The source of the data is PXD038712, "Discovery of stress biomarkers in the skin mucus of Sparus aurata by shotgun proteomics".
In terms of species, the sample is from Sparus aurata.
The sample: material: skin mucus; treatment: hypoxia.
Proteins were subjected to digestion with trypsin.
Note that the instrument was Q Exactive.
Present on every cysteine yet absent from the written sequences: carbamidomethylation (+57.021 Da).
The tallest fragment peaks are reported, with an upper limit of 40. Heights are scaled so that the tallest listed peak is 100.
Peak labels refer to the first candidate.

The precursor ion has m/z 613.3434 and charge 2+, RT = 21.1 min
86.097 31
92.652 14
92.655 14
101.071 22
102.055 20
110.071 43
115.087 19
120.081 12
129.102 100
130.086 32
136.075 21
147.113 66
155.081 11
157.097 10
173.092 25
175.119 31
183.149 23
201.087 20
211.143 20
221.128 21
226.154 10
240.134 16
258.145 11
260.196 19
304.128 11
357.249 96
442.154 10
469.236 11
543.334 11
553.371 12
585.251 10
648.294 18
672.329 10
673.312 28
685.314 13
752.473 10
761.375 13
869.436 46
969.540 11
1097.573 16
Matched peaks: [(147.113, "y1 +K"), (260.196, "y2 +L"), (357.249, "y3 +P"), (553.371, "y5 +PV"), (1097.573, "y10"), (258.145, "b2 +KE"), (673.312, "b6"), (869.436, "b8 +PV"), (129.102, "y1-H2O"), (130.086, "y1-NH3"), (240.134, "b2-H2O"), (585.251, "b5-NH3"), (183.149, "internal PL-CO"), (211.143, "internal PL"), (86.097, "Imm-L/I"), (101.071, "Imm-Q"), (102.055, "Imm-E")]
Possible identities:
* KEESQAPVPLK 99%
Modified residues: none | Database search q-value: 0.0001 | Measured neutral mass: 1224.672 Da